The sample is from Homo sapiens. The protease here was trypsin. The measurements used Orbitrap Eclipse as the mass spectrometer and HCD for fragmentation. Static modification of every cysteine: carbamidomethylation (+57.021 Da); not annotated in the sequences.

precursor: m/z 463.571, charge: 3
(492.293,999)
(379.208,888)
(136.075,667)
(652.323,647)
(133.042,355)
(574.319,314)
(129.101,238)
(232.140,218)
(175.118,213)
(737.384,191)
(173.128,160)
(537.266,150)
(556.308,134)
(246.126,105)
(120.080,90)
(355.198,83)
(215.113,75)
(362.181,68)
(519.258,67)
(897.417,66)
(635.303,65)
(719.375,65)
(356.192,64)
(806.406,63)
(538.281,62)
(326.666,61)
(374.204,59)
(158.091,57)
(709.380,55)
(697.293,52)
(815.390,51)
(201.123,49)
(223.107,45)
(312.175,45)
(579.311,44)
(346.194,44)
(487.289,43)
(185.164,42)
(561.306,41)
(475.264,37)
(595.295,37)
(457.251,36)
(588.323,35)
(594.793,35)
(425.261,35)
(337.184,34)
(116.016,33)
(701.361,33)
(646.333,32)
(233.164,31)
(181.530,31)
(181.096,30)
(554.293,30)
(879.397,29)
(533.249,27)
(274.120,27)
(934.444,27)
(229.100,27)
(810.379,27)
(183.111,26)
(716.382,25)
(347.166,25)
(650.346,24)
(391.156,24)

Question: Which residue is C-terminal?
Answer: Arginine, written R.

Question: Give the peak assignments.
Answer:
y4 492.293
y3 379.208
Imm-Y 136.075
y5 652.323
Imm-C(cam) 133.042
b6 574.319
y2 232.140
y1 175.118
b7 737.384
a2 173.128
b6-H2O 556.308
int. CL-CO 246.126
Imm-F 120.080
y2-NH3 215.113
y3-NH3 362.181
b8 897.417
y5-NH3 635.303
b7-H2O 719.375
y5^2 326.666
int. KGTS 374.204
y1-NH3 158.091
y6 815.390
b2 201.123
b5 487.289
y4-NH3 475.264
y10^2 isotope 595.295
y10^2 594.793
b8-H2O 879.397
int. CL 274.120
b2-H2O 183.111

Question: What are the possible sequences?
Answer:
1) SLKGTSYCLFGR - almost certain, 99%